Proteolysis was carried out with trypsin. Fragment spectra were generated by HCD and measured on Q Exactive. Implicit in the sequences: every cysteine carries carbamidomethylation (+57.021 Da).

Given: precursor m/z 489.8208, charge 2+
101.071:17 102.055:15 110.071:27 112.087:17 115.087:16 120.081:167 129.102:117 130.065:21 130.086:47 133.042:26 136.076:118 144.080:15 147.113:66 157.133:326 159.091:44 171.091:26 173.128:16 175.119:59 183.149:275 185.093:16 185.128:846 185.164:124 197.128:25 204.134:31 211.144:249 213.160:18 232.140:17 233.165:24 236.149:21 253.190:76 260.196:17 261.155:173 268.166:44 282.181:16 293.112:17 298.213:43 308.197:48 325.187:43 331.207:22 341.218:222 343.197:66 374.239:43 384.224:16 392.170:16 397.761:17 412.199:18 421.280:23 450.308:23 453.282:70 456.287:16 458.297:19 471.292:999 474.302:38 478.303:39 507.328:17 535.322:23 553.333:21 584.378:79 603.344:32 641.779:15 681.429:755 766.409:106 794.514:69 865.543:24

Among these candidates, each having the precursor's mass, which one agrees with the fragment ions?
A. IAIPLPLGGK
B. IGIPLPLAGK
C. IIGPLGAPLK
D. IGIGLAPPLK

(A)

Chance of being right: 0.99
Interpreted peaks:
147.113 y1
204.134 y2
261.155 y3
374.239 y4
471.292 y5
236.149 y5++
584.378 y6
681.429 y7
341.218 y7++
794.514 y8
397.761 y8++
865.543 y9
185.128 b2
298.213 b3
129.102 y1-H2O
130.086 y1-NH3
157.133 a2
183.149 int(IP-CO)
211.144 int(IP)
268.166 int(PLG)
282.181 int(AIP)
308.197 int(PLP)
325.187 int(PLGG)
421.280 int(IPLP)
478.303 int(PLPLG)
535.322 int(PLPLGG)